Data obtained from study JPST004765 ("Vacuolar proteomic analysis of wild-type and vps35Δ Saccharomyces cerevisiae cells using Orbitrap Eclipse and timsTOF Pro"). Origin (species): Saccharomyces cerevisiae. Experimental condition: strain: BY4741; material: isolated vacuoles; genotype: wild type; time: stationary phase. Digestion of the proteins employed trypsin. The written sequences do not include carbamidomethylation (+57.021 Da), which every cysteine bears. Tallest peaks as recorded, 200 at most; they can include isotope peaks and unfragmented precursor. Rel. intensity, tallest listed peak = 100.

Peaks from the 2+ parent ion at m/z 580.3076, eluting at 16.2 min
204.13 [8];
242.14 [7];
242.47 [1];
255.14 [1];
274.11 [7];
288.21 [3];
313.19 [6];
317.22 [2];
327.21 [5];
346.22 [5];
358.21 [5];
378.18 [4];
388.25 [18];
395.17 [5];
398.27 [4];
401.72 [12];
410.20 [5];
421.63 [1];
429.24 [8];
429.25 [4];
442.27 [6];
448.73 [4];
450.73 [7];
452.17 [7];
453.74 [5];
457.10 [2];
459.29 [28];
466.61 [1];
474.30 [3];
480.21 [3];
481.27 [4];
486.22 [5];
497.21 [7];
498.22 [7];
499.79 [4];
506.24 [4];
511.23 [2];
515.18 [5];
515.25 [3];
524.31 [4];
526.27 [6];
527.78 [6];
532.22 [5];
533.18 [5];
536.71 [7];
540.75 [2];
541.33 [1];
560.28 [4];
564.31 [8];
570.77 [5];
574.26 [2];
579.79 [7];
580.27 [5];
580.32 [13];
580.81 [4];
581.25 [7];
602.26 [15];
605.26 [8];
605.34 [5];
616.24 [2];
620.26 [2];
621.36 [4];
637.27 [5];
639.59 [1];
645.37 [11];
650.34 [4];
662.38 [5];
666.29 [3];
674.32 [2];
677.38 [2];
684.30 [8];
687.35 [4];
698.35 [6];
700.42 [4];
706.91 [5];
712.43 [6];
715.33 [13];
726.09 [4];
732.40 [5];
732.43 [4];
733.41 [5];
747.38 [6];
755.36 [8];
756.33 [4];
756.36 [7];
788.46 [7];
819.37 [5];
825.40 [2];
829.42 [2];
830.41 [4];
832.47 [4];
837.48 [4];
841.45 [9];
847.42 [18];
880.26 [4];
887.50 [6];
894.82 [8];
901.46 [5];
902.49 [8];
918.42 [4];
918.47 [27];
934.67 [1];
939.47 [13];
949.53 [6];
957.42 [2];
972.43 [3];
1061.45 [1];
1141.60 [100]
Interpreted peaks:
y2 204.13
b3 313.19
y3 317.22
y4 388.25
b4-H2O 410.20
y5-NH3 442.27
y9-H2O^2+ 450.73
y5 459.29
b5 515.25
y6 645.37
b6-NH3 684.30
y7 732.40
b8-H2O 825.40
y8-H2O 829.42
y8-NH3 830.41
y8 847.42
y9-NH3 901.46
y9 918.47
b9-NH3 939.47
Proposed peptide: QIADSWAAIGK
Assignment confidence: 99%
Modified residues: none | Formula: C52H82N14O16 | Theoretical neutral mass: 1158.6033 Da | Precursor error: -2.3 ppm | Bonds covered: 8 of 10 | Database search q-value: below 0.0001 | Protein match: Ferulic acid decarboxylase 1 (FDC1, Q03034) | Residues: 196-206 | Species: Saccharomyces cerevisiae